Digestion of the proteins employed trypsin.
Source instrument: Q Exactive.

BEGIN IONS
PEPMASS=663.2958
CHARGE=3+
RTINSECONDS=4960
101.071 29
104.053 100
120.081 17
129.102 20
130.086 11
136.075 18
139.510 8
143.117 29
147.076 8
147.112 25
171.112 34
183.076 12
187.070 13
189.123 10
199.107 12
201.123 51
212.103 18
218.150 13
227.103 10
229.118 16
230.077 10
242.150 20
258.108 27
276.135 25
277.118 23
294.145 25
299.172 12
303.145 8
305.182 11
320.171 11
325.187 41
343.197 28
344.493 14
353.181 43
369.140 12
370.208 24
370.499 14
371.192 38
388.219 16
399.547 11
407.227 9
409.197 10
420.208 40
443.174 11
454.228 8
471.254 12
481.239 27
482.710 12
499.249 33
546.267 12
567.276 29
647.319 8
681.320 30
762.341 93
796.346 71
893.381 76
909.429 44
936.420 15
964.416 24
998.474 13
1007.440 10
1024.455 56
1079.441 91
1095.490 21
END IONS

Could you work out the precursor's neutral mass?
In daltons, 1986.866, from (m/z − 1.00728) × 3.

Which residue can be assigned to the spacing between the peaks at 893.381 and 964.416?
They sit 71.035 apart, and that matches alanine (A) (residue mass 71.037).

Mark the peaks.
147.11 is y1 +K; 218.15 is y2 +A; 305.18 is y3 +S; 420.21 is y4 +D; 567.28 is y5 +F; 681.32 is y6 +N; 796.35 is y7 +D; 909.43 is y8 +L; 1024.46 is y9 +D; 1095.49 is y10 +A; 320.17 is b2 +YR; 546.27 is b4 +PE; 647.32 is b5 +T; 762.34 is b6 +D; 893.38 is b7 +M; 964.42 is b8 +A; 482.71 is b8²⁺; 1079.44 is b9 +D; 129.10 is y1-H2O; 130.09 is y1-NH3; 201.12 is y2-NH3; 1007.44 is y9-NH3; 303.15 is b2-NH3; 936.42 is a8; 187.07 is internal-AD; 199.11 is internal-PE-CO; 227.10 is internal-PE; 229.12 is internal-DL; 230.08 is internal-DN; 443.17 is internal-PETD; 104.05 is Imm-M; 120.08 is Imm-F; 136.08 is Imm-Y

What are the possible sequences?
YRPETDMADLDNFDSAK - very strong

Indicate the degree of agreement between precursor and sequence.
theoretical_mz=663.2949; error=+1.3 ppm.